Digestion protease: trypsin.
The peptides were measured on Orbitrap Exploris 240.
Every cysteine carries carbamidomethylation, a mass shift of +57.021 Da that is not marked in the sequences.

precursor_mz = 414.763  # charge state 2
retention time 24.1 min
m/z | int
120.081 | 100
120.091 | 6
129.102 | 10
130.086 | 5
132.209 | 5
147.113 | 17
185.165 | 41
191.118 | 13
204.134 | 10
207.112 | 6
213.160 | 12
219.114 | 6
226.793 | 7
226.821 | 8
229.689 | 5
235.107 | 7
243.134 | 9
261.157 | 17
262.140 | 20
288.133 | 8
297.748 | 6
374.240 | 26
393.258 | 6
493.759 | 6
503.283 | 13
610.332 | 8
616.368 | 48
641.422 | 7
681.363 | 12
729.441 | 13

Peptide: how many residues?
The peptide has 7 residues.

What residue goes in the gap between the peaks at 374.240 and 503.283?
With a residue mass of 129.043, glutamate (E) matches the gap of 129.043.

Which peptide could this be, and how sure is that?
VLLENIK [98%]

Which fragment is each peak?
y5 at 616.368, a2 at 185.165, y3 at 374.240, y1 at 147.113, y4 at 503.283, b2 at 213.160, y1-H2O at 129.102, y1-NH3 at 130.086